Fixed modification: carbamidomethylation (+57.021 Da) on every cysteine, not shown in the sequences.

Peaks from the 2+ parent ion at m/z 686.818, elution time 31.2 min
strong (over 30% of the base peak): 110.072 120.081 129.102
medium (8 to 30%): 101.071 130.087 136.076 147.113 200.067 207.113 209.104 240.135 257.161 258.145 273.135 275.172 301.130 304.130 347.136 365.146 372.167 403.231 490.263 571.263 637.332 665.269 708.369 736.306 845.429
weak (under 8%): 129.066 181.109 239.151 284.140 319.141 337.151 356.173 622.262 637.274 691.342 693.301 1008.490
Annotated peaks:
147.113,y1
275.172,y2
403.231,y4
490.263,y5
637.332,y6
708.369,y7
845.429,y8
1008.490,y9
365.146,b3
665.269,b5
736.306,b6
129.102,y1-H2O
130.087,y1-NH3
257.161,y2-H2O
258.145,y2-NH3
691.342,y7-NH3
200.067,b2-H2O
347.136,b3-H2O
337.151,a3
637.274,a5
129.066,GA internal
181.109,HA-CO internal
209.104,HA internal
273.135,YH-CO internal
301.130,YH internal
356.173,HAF internal
372.167,YHA internal
101.071,imm. Q
110.072,imm. H
120.081,imm. F
136.076,imm. Y
First choice: [Carbamyl]-SSFYHAFSGAQK
Confidence in the match: 0.99
Could also be: none
Monoisotopic mass: 1371.6208 Da
Measured neutral mass: 1371.621 Da

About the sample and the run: This sample is of Homo sapiens origin. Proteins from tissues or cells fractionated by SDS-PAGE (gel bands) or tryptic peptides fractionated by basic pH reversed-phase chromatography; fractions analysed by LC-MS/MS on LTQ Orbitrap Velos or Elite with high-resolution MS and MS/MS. Sample details: clinical group: histologically normal; time: adult; material: monocytes; extract: basic reversed-phase peptide fractionation; method: basic reversed-phase fractionation, LTQ Orbitrap Velos; fraction: 24. Ions fragmented via HCD.